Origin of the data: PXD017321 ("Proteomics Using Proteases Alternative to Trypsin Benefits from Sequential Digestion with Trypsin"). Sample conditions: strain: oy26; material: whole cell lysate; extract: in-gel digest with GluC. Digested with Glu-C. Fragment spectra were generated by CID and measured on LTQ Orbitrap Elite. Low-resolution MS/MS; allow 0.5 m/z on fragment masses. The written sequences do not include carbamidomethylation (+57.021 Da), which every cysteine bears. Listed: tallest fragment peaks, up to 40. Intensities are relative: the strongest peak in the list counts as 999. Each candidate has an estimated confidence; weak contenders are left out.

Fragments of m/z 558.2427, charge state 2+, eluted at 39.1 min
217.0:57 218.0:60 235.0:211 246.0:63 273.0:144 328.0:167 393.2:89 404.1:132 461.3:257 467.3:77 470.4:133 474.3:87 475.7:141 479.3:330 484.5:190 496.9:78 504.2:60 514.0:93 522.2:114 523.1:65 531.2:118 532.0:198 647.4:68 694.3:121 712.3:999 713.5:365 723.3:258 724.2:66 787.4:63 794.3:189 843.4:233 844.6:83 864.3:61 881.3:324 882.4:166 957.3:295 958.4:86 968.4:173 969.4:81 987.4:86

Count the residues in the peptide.
Number of residues: 10.

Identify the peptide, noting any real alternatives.
SANMYRASSE - firm

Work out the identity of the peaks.
  217.0 y2-H2O
  218.0 y2-NH3
  235.0 y2
  273.0 b3
  393.2 y4
  404.1 b4
  479.3 y8²⁺
  531.2 y5-H2O
  694.3 y6-H2O
  712.3 y6
  723.3 b6
  724.2 b6 isotope
  794.3 b7
  843.4 y7
  864.3 b8-NH3
  881.3 b8
  882.4 b8 isotope
  957.3 y8
  958.4 y8 isotope
  968.4 b9
  969.4 b9 isotope

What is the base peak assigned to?
At m/z 712.3: y6, corresponding to the last 6 residues (YRASSE), charge 1+.

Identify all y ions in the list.
y2, y4, y6, y7 and y8.